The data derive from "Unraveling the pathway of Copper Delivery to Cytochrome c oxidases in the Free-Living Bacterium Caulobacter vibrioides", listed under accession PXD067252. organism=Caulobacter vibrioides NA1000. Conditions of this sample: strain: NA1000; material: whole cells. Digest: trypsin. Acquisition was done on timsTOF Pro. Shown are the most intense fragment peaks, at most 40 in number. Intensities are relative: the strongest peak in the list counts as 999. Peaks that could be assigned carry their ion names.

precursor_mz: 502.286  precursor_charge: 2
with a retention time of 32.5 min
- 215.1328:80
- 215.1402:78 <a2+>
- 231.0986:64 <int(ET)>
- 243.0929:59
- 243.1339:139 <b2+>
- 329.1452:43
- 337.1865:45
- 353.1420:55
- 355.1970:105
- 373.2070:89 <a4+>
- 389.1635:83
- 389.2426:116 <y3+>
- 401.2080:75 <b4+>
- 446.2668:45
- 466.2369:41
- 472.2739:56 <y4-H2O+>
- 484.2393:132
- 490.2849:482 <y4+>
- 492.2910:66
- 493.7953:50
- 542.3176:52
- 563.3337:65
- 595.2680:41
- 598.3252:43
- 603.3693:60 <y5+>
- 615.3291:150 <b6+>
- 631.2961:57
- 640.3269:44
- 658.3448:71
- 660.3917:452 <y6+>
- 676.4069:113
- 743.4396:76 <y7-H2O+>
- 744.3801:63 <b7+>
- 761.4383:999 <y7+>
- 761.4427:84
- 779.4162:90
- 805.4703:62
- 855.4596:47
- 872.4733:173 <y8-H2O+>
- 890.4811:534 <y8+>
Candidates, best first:
1) IETGITELK (prob. 99%)
Modified residues: none; Explained intensity: 70%; Bond coverage: 7 of 8; Taxon: Caulobacter vibrioides; Precursor neutral mass: 1002.557 Da; Cleavage: one end was not made by the enzyme; Order not shown by the fragments: L8-K9